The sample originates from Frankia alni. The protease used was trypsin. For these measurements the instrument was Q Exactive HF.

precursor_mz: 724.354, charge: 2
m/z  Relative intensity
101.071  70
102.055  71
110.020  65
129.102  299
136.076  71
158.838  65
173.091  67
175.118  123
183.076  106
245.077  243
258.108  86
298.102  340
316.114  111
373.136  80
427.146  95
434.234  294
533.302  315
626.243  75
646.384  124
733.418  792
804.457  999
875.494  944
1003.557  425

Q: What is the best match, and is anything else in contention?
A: EADEQAASIVSTAR
Match confidence: 99%

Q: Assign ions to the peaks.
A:
mz,ion
101.071,imm. Q
102.055,a1
173.091,a2
175.118,y1
183.076,b2-H2O
245.077,internal DE
258.108,internal EQ
298.102,b3-H2O
316.114,b3
373.136,internal DEQ
427.146,b4-H2O
434.234,y4
533.302,y5
626.243,b6-H2O
646.384,y6
733.418,y7
804.457,y8
875.494,y9
1003.557,y10

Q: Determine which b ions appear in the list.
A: b3.

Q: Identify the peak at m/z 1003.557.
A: m/z 1003.557, ion y10, the last 10 residues (QAASIVSTAR), charge 1+.

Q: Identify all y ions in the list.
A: y1, y4, y5, y6, y7, y8, y9 and y10.